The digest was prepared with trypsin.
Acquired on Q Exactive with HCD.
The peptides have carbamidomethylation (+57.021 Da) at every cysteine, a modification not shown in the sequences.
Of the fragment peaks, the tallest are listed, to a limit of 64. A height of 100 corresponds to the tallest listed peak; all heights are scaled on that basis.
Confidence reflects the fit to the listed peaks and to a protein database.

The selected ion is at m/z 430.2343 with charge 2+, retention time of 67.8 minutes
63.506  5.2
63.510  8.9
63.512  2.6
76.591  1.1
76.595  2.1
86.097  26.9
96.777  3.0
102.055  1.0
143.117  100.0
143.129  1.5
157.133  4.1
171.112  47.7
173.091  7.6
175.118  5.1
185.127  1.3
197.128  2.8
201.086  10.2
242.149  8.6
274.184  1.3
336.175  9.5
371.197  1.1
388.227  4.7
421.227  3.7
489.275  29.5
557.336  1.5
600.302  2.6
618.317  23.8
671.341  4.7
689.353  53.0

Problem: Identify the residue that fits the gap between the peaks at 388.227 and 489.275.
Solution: They sit 101.048 apart, and that matches threonine (T) (residue mass 101.048).

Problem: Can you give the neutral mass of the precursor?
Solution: Applying (m/z − 1.00728) × 2 yields 858.454 Da.

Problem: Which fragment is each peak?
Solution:
143.117  a2
689.353  y6
171.112  b2
489.275  y4
86.097  immonium L/I
618.317  y5
201.086  int(AE)
336.175  y6-H2O²⁺
242.149  b3
173.091  int(AE-CO)
175.118  y1
388.227  y3
671.341  y6-H2O
157.133  int(LA-CO)
421.227  prec-H2O²⁺
600.302  y5-H2O
185.127  int(LA)
274.184  y2
102.055  immonium E

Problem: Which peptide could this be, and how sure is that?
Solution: GLAETNVR
Assignment confidence: confident, 99%

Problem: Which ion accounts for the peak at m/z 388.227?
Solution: Assignment for m/z 388.227: y3, i.e. the last 3 residues (NVR), charge 1+.

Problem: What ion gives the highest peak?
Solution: The ion observed at m/z 143.117 is a2. It represents the first 2 residues (GL), charge 1+, minus CO.

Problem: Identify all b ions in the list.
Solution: b2 and b3.

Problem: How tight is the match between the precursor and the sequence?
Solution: theoretical_mz=430.2352; error=-2.2 ppm.